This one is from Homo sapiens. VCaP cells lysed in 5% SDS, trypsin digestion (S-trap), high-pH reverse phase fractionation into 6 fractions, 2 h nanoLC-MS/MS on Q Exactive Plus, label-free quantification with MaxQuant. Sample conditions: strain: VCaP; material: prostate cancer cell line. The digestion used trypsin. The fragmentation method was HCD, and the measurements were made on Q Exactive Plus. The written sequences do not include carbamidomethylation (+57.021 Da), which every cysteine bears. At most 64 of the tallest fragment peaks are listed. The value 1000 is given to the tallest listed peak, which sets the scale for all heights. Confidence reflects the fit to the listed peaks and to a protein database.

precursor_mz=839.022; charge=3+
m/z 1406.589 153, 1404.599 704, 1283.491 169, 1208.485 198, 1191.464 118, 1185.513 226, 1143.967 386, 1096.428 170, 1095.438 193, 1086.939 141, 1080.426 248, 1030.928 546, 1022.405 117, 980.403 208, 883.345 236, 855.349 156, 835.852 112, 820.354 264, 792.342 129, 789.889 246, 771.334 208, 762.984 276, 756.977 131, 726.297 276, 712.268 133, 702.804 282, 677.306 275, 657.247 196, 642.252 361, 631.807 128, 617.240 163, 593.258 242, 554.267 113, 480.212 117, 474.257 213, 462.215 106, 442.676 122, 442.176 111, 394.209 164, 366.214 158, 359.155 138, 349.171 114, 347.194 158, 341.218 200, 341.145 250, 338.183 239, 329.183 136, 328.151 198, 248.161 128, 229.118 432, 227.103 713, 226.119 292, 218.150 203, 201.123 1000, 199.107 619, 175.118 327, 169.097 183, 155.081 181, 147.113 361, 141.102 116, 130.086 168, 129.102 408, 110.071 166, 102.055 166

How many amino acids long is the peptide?
22 amino acid residues.

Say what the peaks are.
147.11 is y1 | 218.15 is y2 | 347.19 is y3 | 462.22 is y4 | 792.34 is y7 | 1080.43 is y9 | 1404.60 is y12 | 702.80 is y12(2+) | 771.33 is y13(2+) | 835.85 is y14(2+) | 980.40 is y17(2+) | 1030.93 is y18(2+) | 1095.44 is y19(2+) | 1143.97 is y20(2+) | 762.98 is y20(3+) | 229.12 is b2 | 1208.49 is b11 | 129.10 is y1-H2O | 130.09 is y1-NH3 | 329.18 is y3-H2O | 1191.46 is y10-NH3 | 1022.41 is y18-NH3(2+) | 1086.94 is y19-NH3(2+) | 201.12 is a2 | 199.11 is int(EP-CO) | 227.10 is int(EP) | 328.15 is int(PET) | 617.24 is int(PETSSD) | 102.06 is imm E | 110.07 is imm H

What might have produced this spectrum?
VEPETSSDEHPVQCQENSDEAK, 0.99